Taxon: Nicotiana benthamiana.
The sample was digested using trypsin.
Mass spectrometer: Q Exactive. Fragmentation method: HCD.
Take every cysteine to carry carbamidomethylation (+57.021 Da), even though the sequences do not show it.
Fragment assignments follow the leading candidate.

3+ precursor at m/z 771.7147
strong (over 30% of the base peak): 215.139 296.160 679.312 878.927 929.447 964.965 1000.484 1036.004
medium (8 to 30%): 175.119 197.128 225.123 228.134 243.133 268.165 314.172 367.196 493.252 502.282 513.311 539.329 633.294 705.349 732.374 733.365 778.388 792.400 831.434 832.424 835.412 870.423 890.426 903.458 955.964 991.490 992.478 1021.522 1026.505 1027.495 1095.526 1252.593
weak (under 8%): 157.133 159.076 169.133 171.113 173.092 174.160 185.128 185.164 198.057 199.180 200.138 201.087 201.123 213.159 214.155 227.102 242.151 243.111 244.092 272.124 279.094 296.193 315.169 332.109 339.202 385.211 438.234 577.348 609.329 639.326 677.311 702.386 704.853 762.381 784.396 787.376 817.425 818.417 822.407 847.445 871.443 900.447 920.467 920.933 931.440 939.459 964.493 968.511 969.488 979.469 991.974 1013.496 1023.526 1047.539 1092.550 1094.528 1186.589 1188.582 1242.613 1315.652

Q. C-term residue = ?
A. R, arginine.

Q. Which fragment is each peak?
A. 175.119 = y1, 493.252 = y5, 679.312 = y7, 792.400 = y8, 939.459 = y9, 1026.505 = y10, 1252.593 = y12, 704.853 = y13(2+), 778.388 = y14(2+), 835.412 = y15(2+), 878.927 = y16(2+), 929.447 = y17(2+), 964.965 = y18(2+), 1000.484 = y19(2+), 1036.004 = y20(2+), 1092.550 = y21(2+), 243.133 = b2, 314.172 = b3, 385.211 = b4, 870.423 = y16-17(2+), 920.933 = y17-17(2+), 955.964 = y18-18(2+), 991.490 = y19-18(2+), 991.974 = y19-17(2+), 1027.495 = y20-17(2+), 225.123 = b2-18, 296.160 = b3-18, 367.196 = b4-18, 438.234 = b5-18, 215.139 = a2, 157.133 = internal LA-28, 171.113 = internal IG, 173.092 = internal AT, 185.128 = internal LA, 227.102 = internal PE, 244.092 = internal GEG, 315.169 = internal AAAT, 705.349 = y13(2+) 13C, 992.478 = y19-17(2+) 13C

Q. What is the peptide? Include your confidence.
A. ELAAATSNFRPESFIGEGGFGR [99%]